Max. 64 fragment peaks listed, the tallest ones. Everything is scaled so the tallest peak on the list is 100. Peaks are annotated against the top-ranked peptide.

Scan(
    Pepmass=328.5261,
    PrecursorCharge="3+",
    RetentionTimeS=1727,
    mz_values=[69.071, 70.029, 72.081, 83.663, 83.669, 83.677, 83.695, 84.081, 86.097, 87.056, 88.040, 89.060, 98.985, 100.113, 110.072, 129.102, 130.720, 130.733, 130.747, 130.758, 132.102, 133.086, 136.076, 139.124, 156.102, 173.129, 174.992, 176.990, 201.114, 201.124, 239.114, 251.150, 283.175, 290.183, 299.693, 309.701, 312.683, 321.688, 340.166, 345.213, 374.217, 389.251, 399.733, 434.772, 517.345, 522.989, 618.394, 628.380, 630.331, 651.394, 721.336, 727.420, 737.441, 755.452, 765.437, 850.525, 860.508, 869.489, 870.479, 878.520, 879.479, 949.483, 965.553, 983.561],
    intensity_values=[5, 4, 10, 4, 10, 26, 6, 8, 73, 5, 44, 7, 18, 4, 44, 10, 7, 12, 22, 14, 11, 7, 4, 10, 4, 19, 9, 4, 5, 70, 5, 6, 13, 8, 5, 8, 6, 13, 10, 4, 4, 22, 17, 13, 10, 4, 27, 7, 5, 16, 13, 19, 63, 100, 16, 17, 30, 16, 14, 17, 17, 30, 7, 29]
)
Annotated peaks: 86.097 Imm-L/I; 110.072 Imm-H; 132.102 y1; 173.129 a2; 201.124 b2; 374.217 b7-18(2+); 628.380 b6; 737.441 a7; 765.437 b7; 870.479 y8; 983.561 prec
Plausible peptides:
1. LSISARHSL 65%

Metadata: The sample derives from Homo sapiens. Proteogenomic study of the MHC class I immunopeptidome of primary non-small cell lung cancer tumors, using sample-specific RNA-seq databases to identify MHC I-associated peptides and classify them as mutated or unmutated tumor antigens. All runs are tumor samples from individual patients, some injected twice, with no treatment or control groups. The sample: material: lung tumor tissue; clinical group: non-small cell lung carcinoma; extract: MHC class I immunoprecipitation (W6/32), eluted peptides. No protease step here; the peptides were measured undigested. Spectra were acquired on orbitrap.